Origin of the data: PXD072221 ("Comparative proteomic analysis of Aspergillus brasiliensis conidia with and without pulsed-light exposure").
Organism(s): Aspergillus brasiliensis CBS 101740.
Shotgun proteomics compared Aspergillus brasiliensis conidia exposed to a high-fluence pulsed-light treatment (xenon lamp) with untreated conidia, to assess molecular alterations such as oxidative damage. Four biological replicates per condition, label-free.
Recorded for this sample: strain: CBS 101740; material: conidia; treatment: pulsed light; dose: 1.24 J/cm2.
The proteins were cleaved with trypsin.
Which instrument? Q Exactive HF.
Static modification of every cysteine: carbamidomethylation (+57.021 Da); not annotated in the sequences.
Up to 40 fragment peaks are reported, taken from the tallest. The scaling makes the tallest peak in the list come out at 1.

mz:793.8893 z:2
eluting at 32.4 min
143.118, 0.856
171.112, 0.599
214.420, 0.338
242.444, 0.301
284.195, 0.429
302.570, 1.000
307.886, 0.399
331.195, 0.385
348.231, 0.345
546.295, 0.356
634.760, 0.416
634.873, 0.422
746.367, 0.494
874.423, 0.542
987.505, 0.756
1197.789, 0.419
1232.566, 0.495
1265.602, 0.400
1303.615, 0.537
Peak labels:
ion	m/z
y_3	331.195
y_5	546.295
y_7	746.367
y_8	874.423
y_9	987.505
b_2	171.112
a_2	143.118
What it could be:
1. GIGDEQLQEASQSPK - highly likely
Modifications: none; Monoisotopic mass: 1585.7584 Da; Mass error: +3.6 ppm; Intensity explained: 42%; Protein: NIPSNAP domain-containing protein (ASPBRDRAFT_51015, A0A1L9V348); Neutral mass: 1585.764 Da; Residues whose order the peaks leave open: G1-I2, G3-Q6, E9-A10, S11-Q12, S13-K15